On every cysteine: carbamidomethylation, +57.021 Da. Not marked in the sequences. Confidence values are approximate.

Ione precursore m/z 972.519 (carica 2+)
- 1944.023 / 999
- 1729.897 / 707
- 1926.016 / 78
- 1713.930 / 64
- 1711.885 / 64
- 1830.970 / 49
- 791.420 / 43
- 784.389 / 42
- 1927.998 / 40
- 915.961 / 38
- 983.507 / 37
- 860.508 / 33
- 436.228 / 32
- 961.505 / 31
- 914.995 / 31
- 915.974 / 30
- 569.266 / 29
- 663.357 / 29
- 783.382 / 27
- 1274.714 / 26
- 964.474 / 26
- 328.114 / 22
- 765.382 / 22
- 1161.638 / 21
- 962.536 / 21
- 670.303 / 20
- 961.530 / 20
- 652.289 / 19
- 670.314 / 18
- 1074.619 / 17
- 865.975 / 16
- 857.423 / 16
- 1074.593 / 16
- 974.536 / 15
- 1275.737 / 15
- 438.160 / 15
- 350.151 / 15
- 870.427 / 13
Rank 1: ITPDDQLSLGIQNLFNR [very high, 99%]
Elemental formula: C85H138N24O28
Monoisotopic mass: 1943.0112 Da
Bond coverage: 9 of 16
Observed mass: 1943.023 Da
Order not shown by the fragments: P3-Q6, G10-I11, N13-L14, F15-R17
Peak annotations:
* 328.114 = internal-PDD
* 436.228 = y3
* 652.289 = b6-H2O
* 663.357 = y5
* 670.303 = b6
* 765.382 = b7-H2O
* 783.382 = b7
* 791.420 = y6
* 870.427 = b8
* 915.974 = y16++
* 961.530 = y8
* 962.536 = y8 iso1
* 983.507 = b9
* 1074.593 = y9
* 1161.638 = y10
* 1274.714 = y11
* 1711.885 = y15-H2O
* 1729.897 = y15
* 1830.970 = y16
* 1944.023 = precursor

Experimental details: The digest was prepared with trypsin. Recorded on timsTOF HT.